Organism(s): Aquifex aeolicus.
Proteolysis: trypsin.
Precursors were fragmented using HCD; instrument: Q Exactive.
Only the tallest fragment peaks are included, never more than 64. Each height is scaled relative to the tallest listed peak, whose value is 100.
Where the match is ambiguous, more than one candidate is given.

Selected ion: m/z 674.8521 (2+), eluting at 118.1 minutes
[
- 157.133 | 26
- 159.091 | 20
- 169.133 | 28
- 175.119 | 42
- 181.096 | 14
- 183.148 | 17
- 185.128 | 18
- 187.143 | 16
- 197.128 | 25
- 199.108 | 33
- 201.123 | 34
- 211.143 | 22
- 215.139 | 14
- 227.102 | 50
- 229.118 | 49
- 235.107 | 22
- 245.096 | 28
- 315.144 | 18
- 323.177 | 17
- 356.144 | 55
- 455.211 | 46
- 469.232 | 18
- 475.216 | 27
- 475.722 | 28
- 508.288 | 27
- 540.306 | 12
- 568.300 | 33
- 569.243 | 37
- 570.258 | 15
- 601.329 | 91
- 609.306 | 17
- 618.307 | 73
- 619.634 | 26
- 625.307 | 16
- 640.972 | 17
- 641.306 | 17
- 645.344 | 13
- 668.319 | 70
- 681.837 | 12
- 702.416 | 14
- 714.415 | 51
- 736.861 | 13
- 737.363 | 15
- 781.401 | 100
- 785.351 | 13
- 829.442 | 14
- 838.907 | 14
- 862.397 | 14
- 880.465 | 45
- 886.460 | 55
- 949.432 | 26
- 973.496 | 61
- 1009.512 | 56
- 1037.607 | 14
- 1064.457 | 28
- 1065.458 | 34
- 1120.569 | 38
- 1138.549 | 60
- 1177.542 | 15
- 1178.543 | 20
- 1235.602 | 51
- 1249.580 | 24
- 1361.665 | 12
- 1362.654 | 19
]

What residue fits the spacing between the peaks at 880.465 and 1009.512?
Observed 129.047, residue mass 129.043, matched to glutamate (E).

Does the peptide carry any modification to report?
The answer is yes: carbamidomethylation on C10.

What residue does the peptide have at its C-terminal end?
R, that is, arginine.

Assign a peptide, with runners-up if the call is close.
IPEEVIVSFC[+57.0215]R - confident

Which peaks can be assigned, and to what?
781.401 is y6; 618.307 is y10++; 668.319 is y5; 1138.549 is y9; 1009.512 is y8; 356.144 is int PEE; 1235.602 is y10; 455.211 is int PEEV; 880.465 is y7; 175.119 is y1; 569.243 is y4; 568.300 is b5; 211.143 is b2; 469.232 is b4; 183.148 is a2; 609.306 is y10-H2O++; 540.306 is a5

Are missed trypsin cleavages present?
No site was missed.

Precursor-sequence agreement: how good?
+2.9 ppm, based on a calculated m/z of 674.8501.

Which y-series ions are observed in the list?
y1, y4, y5, y6, y7, y8, y9 and y10.